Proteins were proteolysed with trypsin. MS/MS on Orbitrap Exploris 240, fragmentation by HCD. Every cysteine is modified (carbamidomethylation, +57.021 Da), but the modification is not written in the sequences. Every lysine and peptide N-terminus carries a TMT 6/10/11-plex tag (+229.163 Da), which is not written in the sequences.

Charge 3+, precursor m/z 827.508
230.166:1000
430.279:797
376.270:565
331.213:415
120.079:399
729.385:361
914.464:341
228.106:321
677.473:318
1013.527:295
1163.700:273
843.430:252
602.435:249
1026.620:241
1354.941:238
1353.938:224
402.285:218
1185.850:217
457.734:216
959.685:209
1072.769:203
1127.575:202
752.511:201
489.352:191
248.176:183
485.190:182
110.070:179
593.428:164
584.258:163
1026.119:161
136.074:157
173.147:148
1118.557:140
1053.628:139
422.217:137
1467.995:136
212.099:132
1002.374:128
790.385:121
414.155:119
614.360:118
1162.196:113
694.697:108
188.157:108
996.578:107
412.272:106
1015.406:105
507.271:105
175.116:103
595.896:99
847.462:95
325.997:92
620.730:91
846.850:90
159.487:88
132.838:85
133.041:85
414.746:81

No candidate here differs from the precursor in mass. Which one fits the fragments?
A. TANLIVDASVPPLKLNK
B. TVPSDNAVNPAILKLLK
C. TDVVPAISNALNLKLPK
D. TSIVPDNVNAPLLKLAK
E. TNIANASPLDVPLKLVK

Option B, TVPSDNAVNPAILKLLK.

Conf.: near certain, 99%
Fragment ions:
  212.099 internal NP
  230.166 intact tag
  331.213 b1+
  376.270 y1+
  402.285 a2+
  412.272 b2-H2O+
  414.155 internal PSDN
  430.279 b2+
  485.190 internal PSDNA
  489.352 y2+
  584.258 internal PSDNAV
  593.428 y6++
  602.435 y3+
  614.360 b4+
  677.473 y8++
  729.385 b5+
  752.511 internal PAILK
  843.430 b6+
  914.464 b7+
  959.685 y4+
  996.578 b15++
  1013.527 b8+
  1026.119 y15++
  1026.620 y15++ iso1
  1072.769 y5+
  1127.575 b9+
  1185.850 y6+
  1353.938 y8+
  1354.941 y8+ iso1